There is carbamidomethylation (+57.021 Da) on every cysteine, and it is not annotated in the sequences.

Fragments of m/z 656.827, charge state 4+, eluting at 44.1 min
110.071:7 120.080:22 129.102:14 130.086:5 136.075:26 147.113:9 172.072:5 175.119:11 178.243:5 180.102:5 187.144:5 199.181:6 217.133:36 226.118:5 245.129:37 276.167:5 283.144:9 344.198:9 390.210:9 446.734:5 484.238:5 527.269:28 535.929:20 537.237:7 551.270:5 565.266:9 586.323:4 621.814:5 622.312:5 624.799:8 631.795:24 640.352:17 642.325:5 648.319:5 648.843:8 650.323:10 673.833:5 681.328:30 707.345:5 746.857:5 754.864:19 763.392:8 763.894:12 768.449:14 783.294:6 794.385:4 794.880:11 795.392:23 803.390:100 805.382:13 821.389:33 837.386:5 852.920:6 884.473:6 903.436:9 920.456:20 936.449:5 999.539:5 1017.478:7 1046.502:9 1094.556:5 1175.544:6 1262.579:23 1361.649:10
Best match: LM(ox)EFLGNVVPFVSEM(diox)DKIHNTR, probability 85%
Mods: oxidation on M2 and dioxidation on M15
Elemental formula: C115H182N30O36S2
Monoisotopic mass: 2623.2774 Da
Share of listed intensity explained: 69%
Residues whose order the peaks leave open: L1-F4, M15-D16
Fragment assignments: 803.390 y13^2, 245.129 int PF, 217.133 int PF-28, 821.389 b7, 681.328 y11^2, 527.269 y4, 631.795 y10^2, 1262.579 y10, 120.080 F immonium, 920.456 b8, 535.929 y13^3, 754.864 y12^2, 640.352 y5, 768.449 y6, 175.119 y1, 794.880 y13-17^2, 1361.649 y11, 650.323 b5, 390.210 y3, 903.436 b8-17, 344.198 int VPF, 1046.502 y8, 110.071 H immonium, 537.237 b4, 1175.544 y9, 852.920 y14^2, 707.345 b6, 276.167 y2, 172.072 int GN, 586.323 b5-64, 794.385 y13-18^2

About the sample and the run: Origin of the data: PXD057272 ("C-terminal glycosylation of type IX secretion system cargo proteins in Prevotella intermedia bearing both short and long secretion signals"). The sample analysed here came from Prevotella intermedia ATCC 25611 = DSM 20706. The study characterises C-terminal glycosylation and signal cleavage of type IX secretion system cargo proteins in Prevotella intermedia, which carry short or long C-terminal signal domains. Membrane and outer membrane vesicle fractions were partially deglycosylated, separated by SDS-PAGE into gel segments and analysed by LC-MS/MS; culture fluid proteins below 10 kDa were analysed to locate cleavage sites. Sample details: strain: ATCC 25611; medium: brain-heart infusion and tryptic soy broth with hemin, vitamin K and cysteine; time: 24 h growth. Enzyme: trypsin. The data come from Orbitrap Fusion Lumos.